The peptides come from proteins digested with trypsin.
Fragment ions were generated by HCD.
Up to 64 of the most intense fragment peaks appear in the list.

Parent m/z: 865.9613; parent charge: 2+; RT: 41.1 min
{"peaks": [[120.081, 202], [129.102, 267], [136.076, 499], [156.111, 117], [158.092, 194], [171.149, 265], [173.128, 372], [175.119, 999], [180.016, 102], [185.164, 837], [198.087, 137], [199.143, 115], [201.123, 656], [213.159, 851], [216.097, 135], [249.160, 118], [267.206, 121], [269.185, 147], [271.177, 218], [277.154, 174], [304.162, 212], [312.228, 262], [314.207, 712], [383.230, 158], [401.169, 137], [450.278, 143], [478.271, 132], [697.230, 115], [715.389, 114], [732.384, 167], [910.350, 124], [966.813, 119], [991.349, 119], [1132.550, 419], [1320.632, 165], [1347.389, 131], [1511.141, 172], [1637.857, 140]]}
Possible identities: {"LVVVSTPSSELSVEER": "highly likely"}
Elemental formula: C74H127N19O28
Precursor mass error: -1.0 ppm
Cleavages seen: 7 of 15
Stretches of unproven order: L1-V2, S5-T6, P7-E10, L11-E14
Peaks accounted for:
y1-17 158.092
int. VV-28 171.149
int. LS-28 173.128
y1 175.119
a2 185.164
int. VV 199.143
int. LS 201.123
b2 213.159
y2 304.162
b3 312.228
int. PSSE 401.169
y6 732.384
y10 1132.550
y12 1320.632